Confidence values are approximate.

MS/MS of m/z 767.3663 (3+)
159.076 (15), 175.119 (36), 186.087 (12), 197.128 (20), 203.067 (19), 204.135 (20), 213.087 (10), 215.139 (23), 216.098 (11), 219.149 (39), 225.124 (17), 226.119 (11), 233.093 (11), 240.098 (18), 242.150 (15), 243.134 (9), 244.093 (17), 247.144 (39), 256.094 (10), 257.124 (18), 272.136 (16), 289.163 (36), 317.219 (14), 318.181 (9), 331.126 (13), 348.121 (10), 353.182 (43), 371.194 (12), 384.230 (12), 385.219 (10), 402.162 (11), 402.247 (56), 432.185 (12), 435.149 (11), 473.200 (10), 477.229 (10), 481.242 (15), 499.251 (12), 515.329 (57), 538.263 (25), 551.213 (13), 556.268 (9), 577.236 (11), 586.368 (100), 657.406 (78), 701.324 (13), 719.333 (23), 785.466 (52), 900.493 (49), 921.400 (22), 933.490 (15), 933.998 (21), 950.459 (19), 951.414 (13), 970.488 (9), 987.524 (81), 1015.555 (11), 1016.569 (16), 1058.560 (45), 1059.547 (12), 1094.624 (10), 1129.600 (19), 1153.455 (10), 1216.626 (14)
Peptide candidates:
* ELQQGYSDYSAASDQAALLNR (almost certain, 99%)
Mods: none
Molecular formula: C97H150N28O37
Monoisotopic mass: 2299.0717 Da
Share of listed intensity explained: 71%
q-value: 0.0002
Protein: Probable arginine--tRNA ligase, cytoplasmic (rars-1, Q19825)
Neutral mass: 2299.077 Da
Ion assignments: 175.12 y1; 289.16 y2; 402.25 y3; 515.33 y4; 586.37 y5; 657.41 y6; 785.47 y7; 900.49 y8; 987.52 y9; 1058.56 y10; 1129.60 y11; 1216.63 y12; 243.13 b2; 371.19 b3; 499.25 b4; 556.27 b5; 719.33 b6; 921.40 b8; 272.14 y2-NH3; 385.22 y3-NH3; 970.49 y9-NH3; 225.12 b2-H2O; 353.18 b3-H2O; 481.24 b4-H2O; 538.26 b5-H2O; 701.32 b6-H2O; 215.14 a2; 159.08 internal SA; 186.09 internal QG; 203.07 internal SD; 216.10 internal DQ-CO; 242.15 internal LQ; 244.09 internal DQ; 257.12 internal QQ; 331.13 internal SDQ; 402.16 internal ASDQ

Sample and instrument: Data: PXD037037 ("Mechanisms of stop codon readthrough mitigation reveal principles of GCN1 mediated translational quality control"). Species in the dataset: Caenorhabditis elegans and Homo sapiens. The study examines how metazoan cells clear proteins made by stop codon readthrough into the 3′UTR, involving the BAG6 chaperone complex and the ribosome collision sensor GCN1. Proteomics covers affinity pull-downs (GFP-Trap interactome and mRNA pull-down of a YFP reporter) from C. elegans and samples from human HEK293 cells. Enzyme used for proteolysis: trypsin. Run on Q Exactive HF, fragmented with HCD.